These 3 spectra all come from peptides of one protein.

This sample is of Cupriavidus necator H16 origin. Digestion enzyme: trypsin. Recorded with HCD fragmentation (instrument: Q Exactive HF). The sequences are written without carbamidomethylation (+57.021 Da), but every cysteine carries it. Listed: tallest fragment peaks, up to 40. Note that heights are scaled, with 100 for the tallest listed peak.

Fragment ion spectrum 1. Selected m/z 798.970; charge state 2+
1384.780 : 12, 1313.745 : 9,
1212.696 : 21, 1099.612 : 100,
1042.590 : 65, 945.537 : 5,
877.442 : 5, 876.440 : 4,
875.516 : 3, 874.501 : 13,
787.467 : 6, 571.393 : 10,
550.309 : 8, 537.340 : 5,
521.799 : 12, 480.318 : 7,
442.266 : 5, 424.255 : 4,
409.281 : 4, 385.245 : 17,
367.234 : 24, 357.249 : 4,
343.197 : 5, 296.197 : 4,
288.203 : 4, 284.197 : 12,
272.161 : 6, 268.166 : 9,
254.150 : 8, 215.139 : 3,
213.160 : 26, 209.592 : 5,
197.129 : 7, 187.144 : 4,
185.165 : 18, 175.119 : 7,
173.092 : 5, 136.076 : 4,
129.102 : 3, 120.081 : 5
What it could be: {"IVATLGPASTDIAVIR": "secure, 99%"}
Annotation: 1099.612: y11, 1042.590: y10, 213.160: b2, 367.234: b4-H2O, 1212.696: y12, 185.165: a2, 385.245: b4, 874.501: y8, 1384.780: y14, 284.197: b3, 521.799: y10^2+, 571.393: y5, 1313.745: y13, 268.166: LGP internal, 550.309: y11^2+, 254.150: VAT-H2O internal, 175.119: y1, 197.129: TL-H2O internal, 480.318: b5-H2O, 272.161: VAT internal, 787.467: y7, 537.340: b6-H2O, 945.537: y9, 343.197: ATLG internal, 173.092: AT internal, 357.249: a4, 288.203: y2, 187.144: TL-CO internal, 215.139: TL internal

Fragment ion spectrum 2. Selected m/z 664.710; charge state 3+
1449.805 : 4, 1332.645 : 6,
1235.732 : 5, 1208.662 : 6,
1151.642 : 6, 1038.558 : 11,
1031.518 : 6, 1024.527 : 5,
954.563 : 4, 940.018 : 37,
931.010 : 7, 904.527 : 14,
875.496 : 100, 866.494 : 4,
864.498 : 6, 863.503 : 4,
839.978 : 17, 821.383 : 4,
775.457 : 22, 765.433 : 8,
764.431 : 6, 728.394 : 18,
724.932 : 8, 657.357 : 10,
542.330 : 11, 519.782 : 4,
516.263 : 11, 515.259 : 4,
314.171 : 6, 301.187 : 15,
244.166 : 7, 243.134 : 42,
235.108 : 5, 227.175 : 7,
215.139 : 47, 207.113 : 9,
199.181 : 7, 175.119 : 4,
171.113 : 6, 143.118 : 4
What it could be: {"IEAETGRPIAILADLQGPK": "secure, 99%"}
Annotation: 875.496: y17^2+, 215.139: a2, 243.134: b2, 940.018: y18^2+, 775.457: y15^2+, 728.394: y7, 839.978: y16^2+, 301.187: y3, 542.330: y5, 1038.558: b10, 657.357: y6, 724.932: y14^2+, 931.010: y18-H2O^2+, 227.175: IL internal, 199.181: IL-CO internal, 244.166: y2, 314.171: b3, 1151.642: b11, 1235.732: y12, 954.563: y9, 519.782: b10^2+, 866.494: y17-H2O^2+

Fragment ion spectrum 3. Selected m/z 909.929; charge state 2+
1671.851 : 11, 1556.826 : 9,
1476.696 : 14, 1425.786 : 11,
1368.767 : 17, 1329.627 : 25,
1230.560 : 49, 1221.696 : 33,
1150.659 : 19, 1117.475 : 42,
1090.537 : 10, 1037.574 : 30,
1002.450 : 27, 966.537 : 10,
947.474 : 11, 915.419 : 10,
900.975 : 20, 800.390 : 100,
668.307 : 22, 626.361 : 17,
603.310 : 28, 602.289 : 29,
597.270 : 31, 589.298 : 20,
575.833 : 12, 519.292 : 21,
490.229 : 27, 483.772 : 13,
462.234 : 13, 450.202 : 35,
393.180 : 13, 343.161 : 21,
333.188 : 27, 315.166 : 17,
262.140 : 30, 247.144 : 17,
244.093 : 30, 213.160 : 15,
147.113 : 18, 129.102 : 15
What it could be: {"AGDVFVLDSDPTPGDGTR": "secure, 99%"}
Annotation: 800.390: y8, 1230.560: y12, 1117.475: y11, 244.093: b3, 602.289: y6, 333.188: y3, 490.229: b5, 1002.450: y10, 1329.627: y13, 343.161: b4, 589.298: b6, 247.144: VF internal, 315.166: a4, 213.160: VL internal, 1476.696: y14, 462.234: a5, 915.419: y9
Probably co-isolated: RIINEPTAAALAFGMDK, charge 2, m/z 909.48; its peaks: 147.113: y1, 262.140: y2, 393.180: y3, 450.202: y4, 597.270: y5, 626.361: b5, 668.307: y6, 966.537: b9, 1037.574: b10, 1150.659: b11, 1221.696: b12, 1368.767: b13, 1425.786: b14, 1556.826: b15, 1671.851: b16

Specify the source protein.
Pyruvate kinase (pyk2, Q0K5R1).

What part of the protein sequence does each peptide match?
IVATLGPASTDIAVIR (9-24), IEAETGRPIAILADLQGPK (56-74), AGDVFVLDSDPTPGDGTR (89-106).

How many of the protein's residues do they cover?
53/487 residues (11%).